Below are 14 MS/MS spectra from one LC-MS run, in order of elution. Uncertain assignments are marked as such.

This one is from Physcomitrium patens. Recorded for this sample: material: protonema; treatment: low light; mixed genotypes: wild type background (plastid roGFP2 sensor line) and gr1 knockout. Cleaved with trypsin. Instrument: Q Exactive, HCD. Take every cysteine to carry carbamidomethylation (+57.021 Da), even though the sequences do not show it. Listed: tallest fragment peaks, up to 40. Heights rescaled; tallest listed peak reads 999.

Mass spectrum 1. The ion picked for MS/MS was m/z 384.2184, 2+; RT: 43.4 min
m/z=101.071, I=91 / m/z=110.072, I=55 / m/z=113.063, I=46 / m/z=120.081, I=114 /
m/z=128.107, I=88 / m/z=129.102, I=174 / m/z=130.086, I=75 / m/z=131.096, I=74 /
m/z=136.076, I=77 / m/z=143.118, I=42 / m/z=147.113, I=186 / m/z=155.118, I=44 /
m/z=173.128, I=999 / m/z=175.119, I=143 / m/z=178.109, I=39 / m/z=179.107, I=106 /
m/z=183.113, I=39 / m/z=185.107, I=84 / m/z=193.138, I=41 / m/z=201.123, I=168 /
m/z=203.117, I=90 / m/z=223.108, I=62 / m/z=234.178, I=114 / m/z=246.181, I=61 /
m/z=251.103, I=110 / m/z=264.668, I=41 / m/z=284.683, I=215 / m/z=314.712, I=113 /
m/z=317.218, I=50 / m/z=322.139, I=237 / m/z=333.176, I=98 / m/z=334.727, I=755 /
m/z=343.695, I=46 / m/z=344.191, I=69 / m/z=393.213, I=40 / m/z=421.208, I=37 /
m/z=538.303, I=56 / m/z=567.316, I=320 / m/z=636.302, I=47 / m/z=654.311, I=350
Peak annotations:
a2	173.13
y5	567.32
SYA internal	322.14
y1	147.11
y1-H2O	129.10
b2	201.12
immonium Y	136.08
y1-NH3	130.09
y2	246.18
y3	317.22
b2-H2O	183.11
VSYA internal	421.21
Sequence: TVSYAVK
Posterior probability: 90%

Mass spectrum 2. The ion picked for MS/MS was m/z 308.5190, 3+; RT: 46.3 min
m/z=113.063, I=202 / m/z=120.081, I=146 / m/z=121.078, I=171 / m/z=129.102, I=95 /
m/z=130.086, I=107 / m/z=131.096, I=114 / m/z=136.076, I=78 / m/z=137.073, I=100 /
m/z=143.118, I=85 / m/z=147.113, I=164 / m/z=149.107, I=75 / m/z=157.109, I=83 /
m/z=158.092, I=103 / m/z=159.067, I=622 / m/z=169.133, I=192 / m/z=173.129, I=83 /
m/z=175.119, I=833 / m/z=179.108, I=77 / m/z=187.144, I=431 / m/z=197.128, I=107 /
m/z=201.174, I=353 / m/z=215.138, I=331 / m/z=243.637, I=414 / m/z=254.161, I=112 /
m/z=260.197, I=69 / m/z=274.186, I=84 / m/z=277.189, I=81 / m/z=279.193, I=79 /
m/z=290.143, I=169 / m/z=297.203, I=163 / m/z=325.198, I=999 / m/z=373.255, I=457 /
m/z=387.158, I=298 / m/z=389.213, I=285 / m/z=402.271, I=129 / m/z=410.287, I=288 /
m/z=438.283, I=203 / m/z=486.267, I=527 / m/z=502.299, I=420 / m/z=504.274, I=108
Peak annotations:
b3	325.20
y1	175.12
y4	486.27
y4++	243.64
a4	410.29
y3	389.21
b4	438.28
PV-CO internal	169.13
y2	290.14
a3	297.20
b2	254.16
PV internal	197.13
y1-NH3	158.09
y1-H2O	157.11
Sequence: RPAIPVDR
Posterior probability: 99%

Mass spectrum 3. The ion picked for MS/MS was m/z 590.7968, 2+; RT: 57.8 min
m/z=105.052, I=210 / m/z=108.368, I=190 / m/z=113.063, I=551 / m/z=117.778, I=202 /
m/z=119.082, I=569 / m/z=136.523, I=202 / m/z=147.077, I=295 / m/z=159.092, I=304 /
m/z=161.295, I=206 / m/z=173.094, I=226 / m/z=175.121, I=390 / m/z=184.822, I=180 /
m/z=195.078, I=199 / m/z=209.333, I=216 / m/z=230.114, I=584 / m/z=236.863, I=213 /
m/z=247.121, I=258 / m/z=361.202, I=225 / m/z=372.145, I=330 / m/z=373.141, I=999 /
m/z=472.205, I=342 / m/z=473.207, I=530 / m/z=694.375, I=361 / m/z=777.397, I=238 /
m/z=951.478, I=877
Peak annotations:
y8	951.48
b2	230.11
y1	175.12
y5	694.38
immonium W	159.09
y2	361.20
Sequence: TQGEAPVHWR
Posterior probability: 90%

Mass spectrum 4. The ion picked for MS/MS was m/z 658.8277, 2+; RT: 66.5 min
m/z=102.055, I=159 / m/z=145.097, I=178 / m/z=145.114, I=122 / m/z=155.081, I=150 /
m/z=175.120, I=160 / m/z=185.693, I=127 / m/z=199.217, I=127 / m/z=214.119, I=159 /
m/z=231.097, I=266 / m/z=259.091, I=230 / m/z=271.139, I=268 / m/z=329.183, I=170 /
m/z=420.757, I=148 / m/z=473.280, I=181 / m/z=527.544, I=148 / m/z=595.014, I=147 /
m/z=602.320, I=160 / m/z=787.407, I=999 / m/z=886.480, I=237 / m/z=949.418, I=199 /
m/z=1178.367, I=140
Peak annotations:
y7	787.41
TE internal	231.10
y8	886.48
EE internal	259.09
y4	473.28
a2	145.10
y5	602.32
y1	175.12
immonium E	102.06
b2-H2O	155.08
Sequence: ATEEVGQEALNR
Posterior probability: 90%

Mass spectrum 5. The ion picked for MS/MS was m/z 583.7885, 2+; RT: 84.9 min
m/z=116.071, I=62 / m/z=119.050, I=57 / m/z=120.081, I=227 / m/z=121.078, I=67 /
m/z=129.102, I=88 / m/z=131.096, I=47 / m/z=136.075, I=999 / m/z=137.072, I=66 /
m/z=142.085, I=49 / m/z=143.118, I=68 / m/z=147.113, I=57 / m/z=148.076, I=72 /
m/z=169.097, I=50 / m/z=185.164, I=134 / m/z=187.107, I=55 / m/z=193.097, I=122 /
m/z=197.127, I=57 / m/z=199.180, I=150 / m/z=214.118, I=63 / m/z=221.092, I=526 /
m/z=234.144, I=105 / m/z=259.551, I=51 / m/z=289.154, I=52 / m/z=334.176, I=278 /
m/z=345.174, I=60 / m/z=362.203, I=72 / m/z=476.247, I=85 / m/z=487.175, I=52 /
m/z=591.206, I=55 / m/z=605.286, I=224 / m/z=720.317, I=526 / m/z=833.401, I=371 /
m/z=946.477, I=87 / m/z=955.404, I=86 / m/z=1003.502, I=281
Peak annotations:
immonium Y	136.08
b2	221.09
y6	720.32
y7	833.40
y9	1003.50
b3	334.18
y5	605.29
a2	193.10
y2	234.14
y1-H2O	129.10
y8	946.48
y4	476.25
y3	362.20
y3-NH3	345.17
y1	147.11
DENQ internal	487.18
Sequence: YGLLDENQSK
Posterior probability: 99%

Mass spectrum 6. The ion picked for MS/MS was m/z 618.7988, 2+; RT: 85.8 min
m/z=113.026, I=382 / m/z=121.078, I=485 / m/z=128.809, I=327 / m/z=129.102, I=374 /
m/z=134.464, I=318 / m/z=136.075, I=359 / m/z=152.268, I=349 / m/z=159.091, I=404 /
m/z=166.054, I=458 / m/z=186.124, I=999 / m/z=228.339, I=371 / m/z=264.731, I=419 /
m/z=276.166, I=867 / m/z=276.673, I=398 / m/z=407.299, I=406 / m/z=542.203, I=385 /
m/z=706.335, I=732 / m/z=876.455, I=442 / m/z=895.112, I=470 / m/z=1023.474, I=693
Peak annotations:
a2	186.12
y2	276.17
y6	706.34
y9	1023.47
y8	876.46
Sequence: NVM(ox)GISDIDTR
Posterior probability: 90%

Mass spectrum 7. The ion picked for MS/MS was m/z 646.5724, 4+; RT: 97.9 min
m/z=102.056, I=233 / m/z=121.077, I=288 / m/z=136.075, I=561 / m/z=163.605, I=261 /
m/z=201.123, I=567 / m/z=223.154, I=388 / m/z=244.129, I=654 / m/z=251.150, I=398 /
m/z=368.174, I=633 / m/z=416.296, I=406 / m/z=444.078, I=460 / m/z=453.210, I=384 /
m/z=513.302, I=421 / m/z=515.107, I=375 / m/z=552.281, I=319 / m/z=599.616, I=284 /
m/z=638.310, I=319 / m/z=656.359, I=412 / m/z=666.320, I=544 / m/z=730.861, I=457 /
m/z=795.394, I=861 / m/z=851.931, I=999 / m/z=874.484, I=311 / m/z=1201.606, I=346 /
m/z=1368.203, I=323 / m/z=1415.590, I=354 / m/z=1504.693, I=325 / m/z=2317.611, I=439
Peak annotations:
y14++	851.93
y13++	795.39
b7-H2O++	368.17
LS internal	201.12
b6	666.32
y12++	730.86
y3	416.30
b2	251.15
a2	223.15
b4	453.21
b5	552.28
immonium E	102.06
Sequence: HLSDVNSQLEGERDTEELDLRK
Posterior probability: 90%

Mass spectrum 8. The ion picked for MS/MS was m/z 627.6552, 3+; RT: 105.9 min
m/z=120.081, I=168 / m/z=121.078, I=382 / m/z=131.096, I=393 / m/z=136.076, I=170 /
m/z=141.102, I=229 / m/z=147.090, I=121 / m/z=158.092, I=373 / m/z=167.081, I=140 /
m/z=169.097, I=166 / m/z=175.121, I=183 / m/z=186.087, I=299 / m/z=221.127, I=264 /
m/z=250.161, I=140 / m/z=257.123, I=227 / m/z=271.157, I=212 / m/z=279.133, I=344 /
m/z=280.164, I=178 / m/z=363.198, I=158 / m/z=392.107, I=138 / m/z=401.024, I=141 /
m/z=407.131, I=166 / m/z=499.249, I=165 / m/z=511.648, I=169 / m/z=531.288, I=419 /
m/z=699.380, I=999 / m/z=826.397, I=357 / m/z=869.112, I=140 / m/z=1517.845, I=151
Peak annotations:
y7	699.38
y5	531.29
a2	158.09
b2	186.09
b3	257.12
y1	175.12
b5	499.25
Sequence: NAAELIAQDNAAPAPSTAR
Posterior probability: 90%

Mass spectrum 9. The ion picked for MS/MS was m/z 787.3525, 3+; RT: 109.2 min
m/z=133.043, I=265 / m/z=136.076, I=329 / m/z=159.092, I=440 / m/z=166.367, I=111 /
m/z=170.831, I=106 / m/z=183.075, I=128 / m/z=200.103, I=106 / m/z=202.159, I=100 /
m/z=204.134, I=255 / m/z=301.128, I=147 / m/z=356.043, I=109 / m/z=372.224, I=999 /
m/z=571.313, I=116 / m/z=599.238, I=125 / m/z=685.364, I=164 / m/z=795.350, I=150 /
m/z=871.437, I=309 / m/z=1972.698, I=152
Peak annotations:
y4	372.22
immonium W	159.09
immonium Y	136.08
y8	871.44
immonium C(cam)	133.04
y2	204.13
y7	685.36
WN internal	301.13
b2-H2O	183.08
y6	571.31
AQ internal	200.10
Sequence: EACESGHLGGYGGDVWNAQPAGK
Posterior probability: 60%
Alternatives: something else - 40%

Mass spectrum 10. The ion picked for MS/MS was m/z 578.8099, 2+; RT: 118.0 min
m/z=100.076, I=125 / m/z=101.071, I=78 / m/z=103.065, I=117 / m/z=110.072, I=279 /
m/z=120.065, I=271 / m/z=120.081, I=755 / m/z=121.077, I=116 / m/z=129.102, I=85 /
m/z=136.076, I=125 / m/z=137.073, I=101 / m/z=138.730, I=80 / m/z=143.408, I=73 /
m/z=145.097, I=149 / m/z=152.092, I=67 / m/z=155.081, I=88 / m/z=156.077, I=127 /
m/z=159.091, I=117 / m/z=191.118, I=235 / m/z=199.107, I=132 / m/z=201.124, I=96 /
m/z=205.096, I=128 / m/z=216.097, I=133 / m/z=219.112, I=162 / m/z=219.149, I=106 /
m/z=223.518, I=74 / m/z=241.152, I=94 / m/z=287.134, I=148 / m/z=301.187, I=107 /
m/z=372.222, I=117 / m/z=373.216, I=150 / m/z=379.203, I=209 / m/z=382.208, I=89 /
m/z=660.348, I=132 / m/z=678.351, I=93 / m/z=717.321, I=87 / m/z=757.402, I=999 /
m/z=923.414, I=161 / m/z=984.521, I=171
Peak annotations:
y6	757.40
y6++	379.20
y9	984.52
y3	373.22
a2	145.10
b4	287.13
TGG internal	216.10
y5	660.35
immonium W	159.09
b5-H2O	382.21
b2-H2O	155.08
Sequence: ATGGLPTWPTR
Posterior probability: 99%

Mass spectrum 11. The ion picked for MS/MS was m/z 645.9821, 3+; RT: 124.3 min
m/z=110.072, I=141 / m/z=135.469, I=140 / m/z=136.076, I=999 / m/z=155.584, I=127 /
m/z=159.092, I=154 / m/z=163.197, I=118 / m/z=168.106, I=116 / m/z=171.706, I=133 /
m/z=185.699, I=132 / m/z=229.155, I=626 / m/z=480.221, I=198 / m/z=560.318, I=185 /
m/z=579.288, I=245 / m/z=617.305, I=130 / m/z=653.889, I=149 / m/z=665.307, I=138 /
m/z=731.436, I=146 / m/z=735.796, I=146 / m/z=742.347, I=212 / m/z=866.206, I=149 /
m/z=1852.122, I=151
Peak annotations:
immonium Y	136.08
b5	579.29
b6	742.35
b4	480.22
y4	560.32
immonium W	159.09
immonium H	110.07
Sequence: HVNEVYYADDGIWVQK
Posterior probability: 90%

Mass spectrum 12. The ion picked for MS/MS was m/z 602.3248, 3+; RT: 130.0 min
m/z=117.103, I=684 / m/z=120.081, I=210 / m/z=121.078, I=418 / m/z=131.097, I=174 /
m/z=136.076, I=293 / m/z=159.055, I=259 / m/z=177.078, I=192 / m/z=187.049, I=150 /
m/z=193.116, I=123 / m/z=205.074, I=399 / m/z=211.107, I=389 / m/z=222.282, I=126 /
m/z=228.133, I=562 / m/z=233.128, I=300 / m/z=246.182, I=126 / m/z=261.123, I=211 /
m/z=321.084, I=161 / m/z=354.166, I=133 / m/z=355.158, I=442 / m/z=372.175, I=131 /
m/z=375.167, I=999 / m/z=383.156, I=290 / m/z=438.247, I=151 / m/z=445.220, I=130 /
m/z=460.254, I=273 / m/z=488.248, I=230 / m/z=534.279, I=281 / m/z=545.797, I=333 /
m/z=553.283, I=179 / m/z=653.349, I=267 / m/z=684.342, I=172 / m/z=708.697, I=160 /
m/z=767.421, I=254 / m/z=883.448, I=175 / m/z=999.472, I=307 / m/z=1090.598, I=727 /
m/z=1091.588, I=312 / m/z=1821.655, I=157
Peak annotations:
PYN internal	375.17
y10	1090.60
b2	228.13
b2-NH3	211.11
y10++	545.80
immonium Y	136.08
a4	460.25
b4	488.25
y6	684.34
y2	246.18
Sequence: VQPYNLPPVLGDHEVK
Posterior probability: 90%

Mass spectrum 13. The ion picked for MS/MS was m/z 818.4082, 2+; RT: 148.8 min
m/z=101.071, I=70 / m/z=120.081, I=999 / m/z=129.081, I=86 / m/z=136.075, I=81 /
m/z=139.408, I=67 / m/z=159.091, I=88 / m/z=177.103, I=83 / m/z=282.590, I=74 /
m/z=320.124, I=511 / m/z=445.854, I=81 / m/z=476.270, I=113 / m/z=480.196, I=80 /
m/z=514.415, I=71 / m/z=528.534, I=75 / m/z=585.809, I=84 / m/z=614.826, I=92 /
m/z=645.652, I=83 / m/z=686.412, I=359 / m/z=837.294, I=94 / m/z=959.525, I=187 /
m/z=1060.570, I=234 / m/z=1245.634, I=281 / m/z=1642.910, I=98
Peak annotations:
immonium F	120.08
b3	320.12
y6	686.41
y11	1245.63
y9	1060.57
y8	959.53
y4	476.27
y10-H2O++	585.81
immonium Q	101.07
Sequence: DGFAGQTCLPISEIK
Posterior probability: 90%

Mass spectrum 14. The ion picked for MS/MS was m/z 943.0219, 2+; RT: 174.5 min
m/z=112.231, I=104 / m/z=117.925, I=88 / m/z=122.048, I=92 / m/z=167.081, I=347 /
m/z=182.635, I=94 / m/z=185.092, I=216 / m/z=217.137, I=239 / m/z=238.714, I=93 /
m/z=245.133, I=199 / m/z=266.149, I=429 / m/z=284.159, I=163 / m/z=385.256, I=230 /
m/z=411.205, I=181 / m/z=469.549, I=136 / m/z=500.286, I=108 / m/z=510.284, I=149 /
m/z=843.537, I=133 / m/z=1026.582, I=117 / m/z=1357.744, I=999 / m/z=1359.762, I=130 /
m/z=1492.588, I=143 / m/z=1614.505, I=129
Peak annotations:
y12	1357.74
PSV-H2O internal	266.15
PS-H2O internal	167.08
a2	217.14
y3	385.26
PS internal	185.09
b2	245.13
b4-H2O	411.21
PSV internal	284.16
b5-H2O	510.28
y7	843.54
Sequence: MLPSVPTSNDLVFVPLR
Posterior probability: 90%